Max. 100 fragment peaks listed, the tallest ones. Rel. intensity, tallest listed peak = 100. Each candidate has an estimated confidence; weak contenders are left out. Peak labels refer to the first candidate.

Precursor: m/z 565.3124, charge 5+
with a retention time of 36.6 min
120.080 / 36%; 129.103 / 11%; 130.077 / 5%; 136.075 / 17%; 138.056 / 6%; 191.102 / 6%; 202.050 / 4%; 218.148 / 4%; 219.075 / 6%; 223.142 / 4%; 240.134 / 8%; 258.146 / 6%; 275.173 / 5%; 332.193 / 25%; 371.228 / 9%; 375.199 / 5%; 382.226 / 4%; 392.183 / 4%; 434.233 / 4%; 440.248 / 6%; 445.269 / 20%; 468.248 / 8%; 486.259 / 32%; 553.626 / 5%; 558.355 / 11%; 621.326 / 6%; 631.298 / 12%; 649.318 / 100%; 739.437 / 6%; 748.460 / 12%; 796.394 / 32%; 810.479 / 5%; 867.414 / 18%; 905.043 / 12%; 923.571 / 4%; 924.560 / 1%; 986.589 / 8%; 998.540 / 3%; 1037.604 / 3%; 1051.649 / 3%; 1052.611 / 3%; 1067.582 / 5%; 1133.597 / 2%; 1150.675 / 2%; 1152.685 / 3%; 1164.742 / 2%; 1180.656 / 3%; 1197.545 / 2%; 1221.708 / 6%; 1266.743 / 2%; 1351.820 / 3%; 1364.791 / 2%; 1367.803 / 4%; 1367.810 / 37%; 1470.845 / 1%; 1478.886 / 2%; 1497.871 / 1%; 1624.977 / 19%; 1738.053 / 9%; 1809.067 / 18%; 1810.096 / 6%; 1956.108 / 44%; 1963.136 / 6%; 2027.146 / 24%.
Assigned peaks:
218.148 y2 +AK
275.173 y3 +G
332.193 y4 +G
445.269 y5 +L
223.142 y5++
558.355 y6 +I
986.589 y10
1367.810 y13 +PQR
748.460 y14++ +K
1624.977 y15 +E
1738.053 y16 +L
1809.067 y17 +A
905.043 y17++
1956.108 y18 +M[+15.9949]
2027.146 y19 +A
258.146 b2 +KE
371.228 b3 +L
486.259 b4 +D
649.318 b5 +Y
796.394 b6 +F
867.414 b7 +A
129.103 y1-H2O
1478.886 y14-NH3
1963.136 y19-CH4SO
240.134 b2-H2O
468.248 b4-H2O
631.298 b5-H2O
621.326 a5
392.183 internal-LDY
120.080 immonium F
136.075 immonium Y
Putative peptide: KELDYFAM[+15.9949]ALEKPQRPFLAILGGAK (99%)
Matched intensity: 82% | Cleavages seen: 17 of 24 | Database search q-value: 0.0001 | Precursor neutral mass: 2821.526 Da

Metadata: Species of origin: Dicentrarchus labrax. Recorded for this sample: run type: pooled QC. The digesting enzyme was trypsin. Run on TripleTOF 5600.